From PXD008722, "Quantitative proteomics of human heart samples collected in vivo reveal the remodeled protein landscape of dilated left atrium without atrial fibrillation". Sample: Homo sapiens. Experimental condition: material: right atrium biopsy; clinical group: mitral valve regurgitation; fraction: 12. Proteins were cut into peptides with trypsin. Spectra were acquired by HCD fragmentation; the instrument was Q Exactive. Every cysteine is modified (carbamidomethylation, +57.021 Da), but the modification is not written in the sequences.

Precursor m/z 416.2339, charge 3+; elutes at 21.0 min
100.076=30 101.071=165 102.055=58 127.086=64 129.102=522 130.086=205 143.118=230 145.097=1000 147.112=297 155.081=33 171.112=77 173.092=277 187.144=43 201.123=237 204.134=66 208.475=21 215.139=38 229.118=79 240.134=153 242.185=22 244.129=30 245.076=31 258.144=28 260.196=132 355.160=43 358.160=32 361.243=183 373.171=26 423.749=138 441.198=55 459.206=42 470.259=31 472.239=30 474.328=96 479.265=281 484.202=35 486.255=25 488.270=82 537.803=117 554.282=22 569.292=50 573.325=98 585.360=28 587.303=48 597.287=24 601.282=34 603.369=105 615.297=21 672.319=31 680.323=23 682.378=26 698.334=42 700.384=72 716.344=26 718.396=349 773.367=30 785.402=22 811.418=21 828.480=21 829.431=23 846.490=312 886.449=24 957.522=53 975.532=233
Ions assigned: {"y1": 147.112, "y2": 260.196, "y3": 361.243, "y4": 474.328, "y5": 603.369, "y6": 718.396, "y7": 846.490, "y7++": 423.749, "y8": 975.532, "y8++": 488.270, "y9++": 537.803, "y10++": 573.325, "b2": 173.092, "b7": 773.367, "b8": 886.449, "y1-H2O": 129.102, "y1-NH3": 130.086, "y2-H2O": 242.185, "y5-H2O": 585.360, "y6-H2O": 700.384, "y7-H2O": 828.480, "y8-H2O": 957.522, "y8-H2O++": 479.265, "b2-H2O": 155.081, "a2": 145.097, "internal AV-CO": 143.118, "internal AV": 171.112, "internal IT-CO": 187.144, "internal VE-CO": 201.123, "internal IT": 215.139, "internal VE": 229.118, "internal EK-H2O": 240.134, "internal KD": 244.129, "internal DE": 245.076, "internal EK": 258.144, "internal EKD-H2O": 355.160, "internal DEI": 358.160, "internal EKD": 373.171, "internal DEIT": 459.206, "internal VEKD": 472.239, "internal KDEI": 486.255, "imm E": 102.055}
Shortlist:
1. TAVEKDEITLK (confident, 99%)
Modified residues: none
Molecular formula: C54H95N13O20
Mass error: -1.4 ppm
Matched intensity: 87%
Bonds covered: 10 of 10
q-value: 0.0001
Protein match: Titin (TTN, Q8WZ42)
Organism: Homo sapiens
Stretches of unproven order: none